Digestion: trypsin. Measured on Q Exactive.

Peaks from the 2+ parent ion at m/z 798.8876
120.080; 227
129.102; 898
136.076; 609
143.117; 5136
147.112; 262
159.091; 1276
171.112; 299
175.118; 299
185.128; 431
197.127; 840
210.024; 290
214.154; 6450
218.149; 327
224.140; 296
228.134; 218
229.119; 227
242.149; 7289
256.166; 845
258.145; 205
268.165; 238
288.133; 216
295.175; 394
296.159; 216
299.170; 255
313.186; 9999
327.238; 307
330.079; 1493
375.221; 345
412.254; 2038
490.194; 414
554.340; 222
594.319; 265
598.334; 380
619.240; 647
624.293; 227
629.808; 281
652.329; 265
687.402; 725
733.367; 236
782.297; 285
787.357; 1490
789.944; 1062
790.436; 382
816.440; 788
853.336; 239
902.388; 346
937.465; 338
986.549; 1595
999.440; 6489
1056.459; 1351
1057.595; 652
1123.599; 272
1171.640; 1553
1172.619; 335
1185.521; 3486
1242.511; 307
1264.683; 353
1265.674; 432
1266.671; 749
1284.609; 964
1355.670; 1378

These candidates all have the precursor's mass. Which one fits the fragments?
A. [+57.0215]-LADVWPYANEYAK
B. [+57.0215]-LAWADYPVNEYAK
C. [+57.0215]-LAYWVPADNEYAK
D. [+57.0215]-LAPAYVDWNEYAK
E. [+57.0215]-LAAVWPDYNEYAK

Candidate E, [+57.0215]-LAAVWPDYNEYAK. b and y ions that find a matching peak: 5 for A, 5 for B, 5 for C, 5 for D and 12 for E.

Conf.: 85%
Ion assignments:
147.112,y1
218.149,y2
624.293,y5
787.357,y6
902.388,y7
999.440,y8
1185.521,y9
171.112,b1
242.149,b2
313.186,b3
412.254,b4
598.334,b5
129.102,y1-H2O
224.140,b2-H2O
295.175,b3-H2O
143.117,a1
214.154,a2
490.194,internal PDYN
782.297,internal PDYNEY
136.076,immonium Y
159.091,immonium W